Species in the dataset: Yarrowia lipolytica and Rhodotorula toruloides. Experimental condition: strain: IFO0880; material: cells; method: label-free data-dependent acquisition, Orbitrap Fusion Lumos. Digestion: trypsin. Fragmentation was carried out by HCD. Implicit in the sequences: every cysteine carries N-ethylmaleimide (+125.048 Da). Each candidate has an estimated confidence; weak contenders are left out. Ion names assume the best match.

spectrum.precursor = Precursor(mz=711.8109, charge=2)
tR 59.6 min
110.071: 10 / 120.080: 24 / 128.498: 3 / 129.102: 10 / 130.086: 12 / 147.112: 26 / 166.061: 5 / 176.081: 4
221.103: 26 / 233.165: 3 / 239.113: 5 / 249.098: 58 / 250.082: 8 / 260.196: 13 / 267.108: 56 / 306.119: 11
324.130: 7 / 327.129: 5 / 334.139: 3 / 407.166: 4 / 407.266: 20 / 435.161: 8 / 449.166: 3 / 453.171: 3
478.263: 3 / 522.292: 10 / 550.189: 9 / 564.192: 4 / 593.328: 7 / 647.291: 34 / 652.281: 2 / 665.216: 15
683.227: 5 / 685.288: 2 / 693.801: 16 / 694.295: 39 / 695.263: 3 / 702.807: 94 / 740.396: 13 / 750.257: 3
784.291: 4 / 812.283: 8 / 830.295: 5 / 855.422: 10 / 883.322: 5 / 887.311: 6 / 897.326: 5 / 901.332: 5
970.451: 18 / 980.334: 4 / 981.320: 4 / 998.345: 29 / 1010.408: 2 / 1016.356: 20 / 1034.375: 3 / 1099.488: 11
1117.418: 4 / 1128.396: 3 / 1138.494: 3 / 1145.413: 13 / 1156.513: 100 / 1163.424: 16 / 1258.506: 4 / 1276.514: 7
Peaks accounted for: 1156.51 [y10+] | 702.81 [p-H2O++] | 249.10 [b2-H2O+] | 267.11 [b2+] | 647.29 [y11++] | 998.35 [b9-H2O+] | 147.11 [y1+] | 120.08 [Imm-F] | 407.27 [y3+] | 1016.36 [b9+] | 970.45 [y8+] | 1163.42 [b10+] | 665.22 [b6-H2O+] | 1145.41 [b10-H2O+] | 260.20 [y2+] | 740.40 [y6+] | 130.09 [y1-NH3+] | 1099.49 [y9+] | 306.12 [b3-H2O+] | 110.07 [Imm-H] | 855.42 [y7+] | 129.10 [y1-H2O+] | 522.29 [y4+] | 550.19 [b5-H2O+] | 435.16 [b4-H2O+] | 812.28 [b7-H2O+] | 324.13 [b3+] | 1276.51 [b11+] | 593.33 [y5+] | 239.11 [a2+] | 830.30 [b7+] | 883.32 [b8-H2O+] | 683.23 [b6+] | 901.33 [b8+] | 1258.51 [b11-H2O+] | 334.14 [int(DFA)] | 1138.49 [y10-H2O+] | 453.17 [b4+] | 449.17 [int(DDFA)]
Proposed sequence: EHGEDDFADFIK [99%]
Chemical formula: C63H87N15O23 | Theoretical neutral mass: 1421.6099 Da | Precursor mass error: -1.9 ppm | Bonds covered: 11 of 11 | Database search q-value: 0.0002 | Order not shown by the fragments: none